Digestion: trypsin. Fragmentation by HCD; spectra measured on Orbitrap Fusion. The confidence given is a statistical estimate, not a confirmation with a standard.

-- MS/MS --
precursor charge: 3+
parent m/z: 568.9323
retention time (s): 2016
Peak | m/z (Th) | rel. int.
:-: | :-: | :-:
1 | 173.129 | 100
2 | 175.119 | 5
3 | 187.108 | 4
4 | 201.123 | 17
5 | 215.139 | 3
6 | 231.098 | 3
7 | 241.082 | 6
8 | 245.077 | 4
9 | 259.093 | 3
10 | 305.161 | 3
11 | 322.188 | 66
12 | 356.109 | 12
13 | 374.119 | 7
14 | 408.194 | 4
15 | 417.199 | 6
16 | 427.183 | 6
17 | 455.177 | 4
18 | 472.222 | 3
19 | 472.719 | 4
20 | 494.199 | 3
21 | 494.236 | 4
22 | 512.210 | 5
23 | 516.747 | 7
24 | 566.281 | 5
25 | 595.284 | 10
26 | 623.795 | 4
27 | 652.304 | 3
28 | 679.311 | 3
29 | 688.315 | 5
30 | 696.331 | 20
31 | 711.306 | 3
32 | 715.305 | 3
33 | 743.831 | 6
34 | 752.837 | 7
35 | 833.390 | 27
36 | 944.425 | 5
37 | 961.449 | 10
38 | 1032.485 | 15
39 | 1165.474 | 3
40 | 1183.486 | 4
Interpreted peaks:
* 175.119 = y1
* 322.188 = y2
* 494.236 = y4
* 595.284 = y5
* 696.331 = y6
* 833.390 = y7
* 417.199 = y7²⁺
* 961.449 = y8
* 1032.485 = y9
* 516.747 = y9²⁺
* 566.281 = y10²⁺
* 623.795 = y11²⁺
* 688.315 = y12²⁺
* 752.837 = y13²⁺
* 201.123 = b2
* 305.161 = y2-NH3
* 679.311 = y6-NH3
* 408.194 = y7-H2O²⁺
* 944.425 = y8-NH3
* 472.222 = y8-H2O²⁺
* 472.719 = y8-NH3²⁺
* 743.831 = y13-H2O²⁺
* 173.129 = a2
* 231.098 = internal-EE-CO
* 241.082 = internal-EE-H2O
* 245.077 = internal-ED
* 259.093 = internal-EE
* 356.109 = internal-EED-H2O
* 374.119 = internal-EED
Possible identities: {"SIEEDVAQHTTGDFR": 0.99}
PTMs: none
Mass error: -0.0 ppm
Backbone bonds with an ion: 12 of 14
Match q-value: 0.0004